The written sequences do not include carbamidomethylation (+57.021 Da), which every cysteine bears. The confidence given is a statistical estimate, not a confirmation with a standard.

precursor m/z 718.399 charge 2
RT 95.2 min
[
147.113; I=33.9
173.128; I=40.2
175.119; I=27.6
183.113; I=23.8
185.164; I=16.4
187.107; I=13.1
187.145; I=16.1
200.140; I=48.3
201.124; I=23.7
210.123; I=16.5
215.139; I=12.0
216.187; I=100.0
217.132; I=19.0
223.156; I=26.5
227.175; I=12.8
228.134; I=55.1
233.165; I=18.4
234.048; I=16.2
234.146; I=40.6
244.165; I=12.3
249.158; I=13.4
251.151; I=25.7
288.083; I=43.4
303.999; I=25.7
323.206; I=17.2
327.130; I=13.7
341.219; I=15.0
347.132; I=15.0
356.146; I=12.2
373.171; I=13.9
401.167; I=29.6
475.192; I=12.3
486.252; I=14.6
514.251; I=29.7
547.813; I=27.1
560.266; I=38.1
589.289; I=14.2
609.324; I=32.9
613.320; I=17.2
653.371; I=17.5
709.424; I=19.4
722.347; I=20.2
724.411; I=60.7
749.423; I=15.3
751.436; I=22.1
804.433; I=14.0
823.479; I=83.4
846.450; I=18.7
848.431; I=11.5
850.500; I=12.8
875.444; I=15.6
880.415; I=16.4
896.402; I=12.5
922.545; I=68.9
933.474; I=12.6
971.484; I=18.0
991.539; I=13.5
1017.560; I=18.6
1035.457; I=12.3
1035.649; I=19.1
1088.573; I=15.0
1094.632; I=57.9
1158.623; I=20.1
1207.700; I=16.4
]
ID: DGDLLVVAHDLIR
Reliability: 99%
Alternatives: nothing close
Modified residues: none
Formula: C63H106N18O20
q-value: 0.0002
Protein: Family with sequence similarity 118 member A (FAM118A, A0A3Q1LRB4)
What each peak is:
175.12 → y_1
288.08 → b_3
373.17 → a_4
401.17 → b_4
514.25 → b_5
613.32 → b_6
653.37 → y_5
724.41 → y_6
823.48 → y_7
922.55 → y_8

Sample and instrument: The sample analysed here came from Bos taurus. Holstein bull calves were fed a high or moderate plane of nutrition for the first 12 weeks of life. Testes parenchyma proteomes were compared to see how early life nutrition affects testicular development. Conditions of this sample: material: testes parenchyma. Cleavage enzyme: trypsin. Run on Q Exactive, fragmented with HCD.